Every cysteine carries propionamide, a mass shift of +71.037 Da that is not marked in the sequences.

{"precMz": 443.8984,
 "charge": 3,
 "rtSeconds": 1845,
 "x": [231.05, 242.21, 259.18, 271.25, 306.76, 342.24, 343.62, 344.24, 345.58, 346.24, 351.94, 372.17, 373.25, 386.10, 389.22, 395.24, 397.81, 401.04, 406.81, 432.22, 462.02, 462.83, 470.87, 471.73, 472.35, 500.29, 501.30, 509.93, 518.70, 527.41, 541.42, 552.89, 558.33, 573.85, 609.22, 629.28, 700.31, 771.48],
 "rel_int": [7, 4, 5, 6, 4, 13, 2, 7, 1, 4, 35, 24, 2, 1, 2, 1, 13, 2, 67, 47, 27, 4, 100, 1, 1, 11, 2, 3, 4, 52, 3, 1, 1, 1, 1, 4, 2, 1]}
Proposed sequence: EFLQEAAGTHVK, 99%
PTMs: none
Elemental formula: C59H92N16O19
Theoretical neutral mass: 1328.6725 Da
Precursor mass error: +0.7 ppm
Matched intensity: 80%
Cleavages seen: 7 of 11
Stretches of unproven order: G8-K12
Assigned peaks: 541.42 is y5, 271.25 is y5++, 306.76 is y6++, 342.24 is y7++, 406.81 is y8++, 470.87 is y9++, 527.41 is y10++, 351.94 is y10+++, 401.04 is y11+++, 397.81 is y8-H2O++, 462.02 is y9-H2O++, 259.18 is b2-H2O, 372.17 is b3-H2O, 500.29 is b4-H2O, 629.28 is b5-H2O, 700.31 is b6-H2O, 373.25 is b3-H2O 13C, 501.30 is b4-H2O 13C

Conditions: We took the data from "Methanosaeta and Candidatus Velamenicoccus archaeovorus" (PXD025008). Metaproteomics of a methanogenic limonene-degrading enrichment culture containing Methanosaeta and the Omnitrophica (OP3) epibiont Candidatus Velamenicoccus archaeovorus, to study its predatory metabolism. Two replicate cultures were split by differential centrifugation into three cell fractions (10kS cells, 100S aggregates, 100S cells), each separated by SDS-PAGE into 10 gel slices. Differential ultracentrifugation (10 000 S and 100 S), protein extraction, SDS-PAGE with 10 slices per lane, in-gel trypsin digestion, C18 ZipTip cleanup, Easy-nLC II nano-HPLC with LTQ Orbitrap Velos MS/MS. Proteins were subjected to digestion with trypsin. Fragment spectra were generated by CID and measured on LTQ Orbitrap Velos. Fragment tolerance: 0.5 m/z.